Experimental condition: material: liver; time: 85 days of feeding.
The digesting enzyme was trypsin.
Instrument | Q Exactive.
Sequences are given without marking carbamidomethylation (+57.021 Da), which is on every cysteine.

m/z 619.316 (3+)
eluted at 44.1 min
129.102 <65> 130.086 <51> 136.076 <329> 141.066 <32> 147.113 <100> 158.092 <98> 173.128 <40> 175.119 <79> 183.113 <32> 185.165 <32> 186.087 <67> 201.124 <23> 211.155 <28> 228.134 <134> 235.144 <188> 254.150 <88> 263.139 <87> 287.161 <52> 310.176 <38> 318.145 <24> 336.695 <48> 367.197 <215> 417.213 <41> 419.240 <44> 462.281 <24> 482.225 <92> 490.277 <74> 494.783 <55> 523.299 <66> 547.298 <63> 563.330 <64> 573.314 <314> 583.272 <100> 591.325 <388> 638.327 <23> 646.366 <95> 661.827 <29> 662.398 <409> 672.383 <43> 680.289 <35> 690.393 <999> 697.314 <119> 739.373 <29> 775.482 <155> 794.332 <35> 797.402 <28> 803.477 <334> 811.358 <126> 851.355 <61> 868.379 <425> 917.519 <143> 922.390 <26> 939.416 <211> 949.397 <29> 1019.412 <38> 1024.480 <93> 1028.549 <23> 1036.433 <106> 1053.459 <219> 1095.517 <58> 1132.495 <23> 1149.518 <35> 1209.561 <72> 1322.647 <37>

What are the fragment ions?
129.10 [y(1)-H2O] | 130.09 [y(1)-NH3] | 136.08 [immonium Y] | 147.11 [y(1)] | 158.09 [internal NA-CO] | 173.13 [internal TV-CO] | 183.11 [internal TV-H2O] | 186.09 [internal NA] | 201.12 [internal TV] | 228.13 [internal LN] | 235.14 [internal VY-CO] | 263.14 [internal VY] | 287.16 [b(5)-H2O^2] | 310.18 [y(2)] | 336.70 [b(6)-H2O^2] | 367.20 [y(3)] | 419.24 [b(3)] | 462.28 [a(4)] | 482.23 [y(4)] | 490.28 [b(4)] | 494.78 [b(9)^2] | 563.33 [a(5)] | 573.31 [b(5)-H2O] | 583.27 [y(5)] | 591.33 [b(5)] | 662.40 [a(6)] | 672.38 [b(6)-H2O] | 680.29 [y(6)-NH3] | 690.39 [b(6)] | 697.31 [y(6)] | 775.48 [a(7)] | 794.33 [y(7)-NH3] | 803.48 [b(7)] | 811.36 [y(7)] | 851.36 [y(8)-NH3] | 868.38 [y(8)] | 917.52 [b(8)] | 922.39 [y(9)-NH3] | 939.42 [y(9)] | 1028.55 [b(10)-NH3] | 1036.43 [y(10)-NH3] | 1053.46 [y(10)] | 1149.52 [y(11)-NH3]

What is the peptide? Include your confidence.
RVYATVLNAGNNTDGYK (0.99)

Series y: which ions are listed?
y1, y2, y3, y4, y5, y6, y7, y8, y9 and y10.

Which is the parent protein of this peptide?
Fatty acid synthase (A0A8C4H7B7), residues 241 to 257 (other genes whose proteins hold it: 5).

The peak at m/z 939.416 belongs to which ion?
For m/z 939.416, the assignment is y(9): the last 9 residues (AGNNTDGYK), charge 1+.